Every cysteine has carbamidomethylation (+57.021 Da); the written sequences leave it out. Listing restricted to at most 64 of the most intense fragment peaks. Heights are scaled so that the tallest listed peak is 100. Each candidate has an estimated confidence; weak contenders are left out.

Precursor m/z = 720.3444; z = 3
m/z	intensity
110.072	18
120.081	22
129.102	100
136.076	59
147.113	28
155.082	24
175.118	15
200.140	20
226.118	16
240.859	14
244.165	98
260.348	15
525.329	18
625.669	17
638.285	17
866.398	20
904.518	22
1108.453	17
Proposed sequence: KTCNPTYNEM[Oxidation]LVYDGIPK (0.60)
Measured neutral mass: 2158.011 Da
Annotated peaks:
129.102 y(1)-H2O
136.076 immonium Y
147.113 y(1)
244.165 y(2)
904.518 y(8)
1108.453 b(9)

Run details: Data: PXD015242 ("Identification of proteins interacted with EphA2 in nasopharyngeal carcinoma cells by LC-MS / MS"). The material is from Homo sapiens. Recorded for this sample: strain: 5-8F nasopharyngeal carcinoma cell line; material: cell lysate; health: nasopharyngeal carcinoma; extract: anti-EphA2 co-immunoprecipitate, SDS-PAGE in-gel tryptic digest. The sample was digested using trypsin. The fragmentation method was HCD, and the measurements were made on Q Exactive.